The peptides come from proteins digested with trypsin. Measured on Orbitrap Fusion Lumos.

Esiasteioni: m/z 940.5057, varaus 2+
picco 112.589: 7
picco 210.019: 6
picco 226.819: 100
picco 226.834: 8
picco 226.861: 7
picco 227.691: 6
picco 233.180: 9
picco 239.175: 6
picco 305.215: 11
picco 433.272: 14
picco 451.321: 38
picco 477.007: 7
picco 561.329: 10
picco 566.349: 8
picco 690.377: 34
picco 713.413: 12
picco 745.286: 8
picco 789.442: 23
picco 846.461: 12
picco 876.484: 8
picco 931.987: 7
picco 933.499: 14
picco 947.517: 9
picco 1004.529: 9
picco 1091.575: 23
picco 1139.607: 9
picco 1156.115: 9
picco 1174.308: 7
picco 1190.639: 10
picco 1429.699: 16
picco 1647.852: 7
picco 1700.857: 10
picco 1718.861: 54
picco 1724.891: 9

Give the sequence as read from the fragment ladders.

The 2+ precursor ion, m/z 940.5057, has neutral mass 1878.997 Da.

The y ions, taken from the C-terminus, build up from water plus a proton (19.018):
y1 451.321: +432.303 = K(+304.21)
y2 566.349: +115.028 = D
y3 713.413: +147.064 = F
y4 876.484: +163.071 = Y
y5 933.499: +57.015 = G
y7 1091.575: +158.076 = possibly A + S, or G + T
y8 1190.639: +99.064 = V
Between the last y ion and the whole peptide (MH+): 689.37 = residues not identified by this step

From a start of one proton (1.007), the b ions read from the N-terminal end:
b1 433.272: +432.265 = Q with the terminal +304.21
b2 561.329: +128.057 = Q
b3 690.377: +129.048 = E
b4 789.442: +99.065 = V
b5 846.461: +57.019 = G
b6 947.517: +101.056 = T
b7 1004.529: +57.012 = G
b(n) 1429.699: +425.170 = residues not identified by this step
Taking water and the last b ion from MH+ leaves 432.29 = K(+304.21)

The assignment is [TMTpro]-QQEVGTGYFDK[TMTpro], and calculation gives its mass as 1878.997 Da.

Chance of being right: 0.99
Matched peaks: cleaved tag (305.215), b1 (433.272), y1 (451.321), b2 (561.329), y2 (566.349), b3 (690.377), y3 (713.413), b4 (789.442), b5 (846.461), y4 (876.484), parent-NH3++ (931.987), y5 (933.499), b6 (947.517), b7 (1004.529), y7 (1091.575), y8 (1190.639), b10 (1429.699)